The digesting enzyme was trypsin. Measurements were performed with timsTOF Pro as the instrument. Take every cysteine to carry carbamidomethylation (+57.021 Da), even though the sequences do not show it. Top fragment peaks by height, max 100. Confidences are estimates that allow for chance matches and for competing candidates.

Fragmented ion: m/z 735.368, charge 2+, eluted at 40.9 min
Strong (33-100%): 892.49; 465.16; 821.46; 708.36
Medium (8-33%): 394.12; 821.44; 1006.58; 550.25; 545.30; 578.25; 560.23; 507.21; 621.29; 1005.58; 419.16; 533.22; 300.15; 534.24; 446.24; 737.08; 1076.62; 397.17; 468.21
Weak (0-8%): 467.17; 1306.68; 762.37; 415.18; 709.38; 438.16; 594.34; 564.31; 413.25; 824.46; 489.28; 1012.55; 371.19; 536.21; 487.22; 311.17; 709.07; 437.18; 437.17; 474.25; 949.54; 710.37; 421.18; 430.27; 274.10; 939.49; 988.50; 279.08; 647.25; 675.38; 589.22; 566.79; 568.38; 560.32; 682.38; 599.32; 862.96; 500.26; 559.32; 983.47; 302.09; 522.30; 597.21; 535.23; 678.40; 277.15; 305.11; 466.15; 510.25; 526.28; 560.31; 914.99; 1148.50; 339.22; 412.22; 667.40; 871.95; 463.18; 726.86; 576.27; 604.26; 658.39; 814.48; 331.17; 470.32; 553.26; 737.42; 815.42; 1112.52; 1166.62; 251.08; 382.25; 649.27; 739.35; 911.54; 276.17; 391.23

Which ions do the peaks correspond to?
300.15 int. DAL; 371.19 int. DALA; 394.12 b3; 413.25 y4-NH3; 415.18 int. DDAL; 430.27 y4; 437.17 a4; 465.16 b4; 545.30 y5; 550.25 a5; 560.23 b5-H2O; 578.25 b5; 621.29 a6; 649.27 b6; 708.36 y6; 726.86 prec-NH3^2; 762.37 b7; 821.46 y7; 892.49 y8; 1005.58 y9; 1076.62 y10; 1306.68 y12

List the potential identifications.
YDDALALYDAALR
P(correct): 99%

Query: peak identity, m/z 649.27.
m/z 649.27 is assigned as b6, that is, the first 6 residues (YDDALA), charge 1+.